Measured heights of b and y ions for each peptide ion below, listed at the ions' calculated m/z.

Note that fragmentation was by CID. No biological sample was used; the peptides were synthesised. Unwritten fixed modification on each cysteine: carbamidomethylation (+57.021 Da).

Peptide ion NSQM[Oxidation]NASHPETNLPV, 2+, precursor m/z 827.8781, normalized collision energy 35
<pre>
328.223(40) "y3"
477.176(10) "b4"
543.314(10) "y5"
591.219(10) "b5"
662.256(30) "b6"
663.311(10) "y12^2"
664.270(80) "b12^2"
720.812(799) "b13^2"
727.341(40) "y13^2"
769.409(210) "y7"
770.857(50) "y14^2"
886.347(120) "b8"
906.468(30) "y8"
993.500(50) "y9"
1064.537(20) "y10"
1112.443(50) "b10"
1178.580(30) "y11"
1213.490(30) "b11"
1325.615(20) "y12"
1327.533(80) "b12"
1440.617(999) "b13"
</pre>

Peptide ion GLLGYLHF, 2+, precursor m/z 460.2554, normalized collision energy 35
<pre>
166.086(70) "y1"
171.113(220) "b2"
284.197(370) "b3"
303.145(90) "y2"
318.661(30) "y5^2"
341.218(150) "b4"
375.203(759) "y6^2"
377.716(40) "b7^2"
416.229(290) "y3"
431.745(999) "y7^2"
504.282(170) "b5"
579.293(170) "y4"
617.366(70) "b6"
636.314(909) "y5"
749.398(759) "y6"
754.425(140) "b7"
</pre>

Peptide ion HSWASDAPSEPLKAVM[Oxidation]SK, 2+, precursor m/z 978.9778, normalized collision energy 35
<pre>
381.180(83) "y3"
411.178(83) "b3"
480.249(83) "y4"
482.215(83) "b4"
551.286(208) "y5"
569.247(125) "b5"
637.345(83) "y12^2"
679.381(83) "y6"
684.274(958) "b6"
738.374(83) "y14^2"
755.311(541) "b7"
788.891(42) "b15^2"
862.409(83) "b16^2"
866.932(541) "y16^2"
889.518(541) "y8"
905.925(125) "b17^2"
910.448(416) "y17^2"
939.396(83) "b9"
1068.438(416) "b10"
1105.592(83) "y10"
1202.645(916) "y11"
1273.682(999) "y12"
1278.575(83) "b12"
1388.709(166) "y13"
1406.670(166) "b13"
1475.741(208) "y14"
1546.778(125) "y15"
1576.775(166) "b15"
1732.857(42) "y16"
</pre>

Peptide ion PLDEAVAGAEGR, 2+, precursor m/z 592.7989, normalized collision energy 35
<pre>
211.144(80) "b2"
232.140(90) "y2"
326.171(310) "b3"
361.183(90) "y3"
432.220(100) "y4"
455.214(200) "b4"
489.242(789) "y5"
526.251(320) "b5"
560.279(999) "y6"
625.319(340) "b6"
659.347(639) "y7"
696.356(300) "b7"
730.384(350) "y8"
753.378(50) "b8"
824.415(50) "b9"
859.427(180) "y9"
953.457(70) "b10"
974.454(619) "y10"
1087.538(70) "y11"
</pre>

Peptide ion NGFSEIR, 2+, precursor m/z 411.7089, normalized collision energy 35
<pre>
172.072(80) "b2"
175.119(90) "y1"
288.203(240) "y2"
319.140(539) "b3"
326.177(40) "y5^2"
354.687(10) "y6^2"
417.246(160) "y3"
504.278(999) "y4"
535.215(20) "b5"
648.299(10) "b6"
651.346(240) "y5"
708.367(60) "y6"
</pre>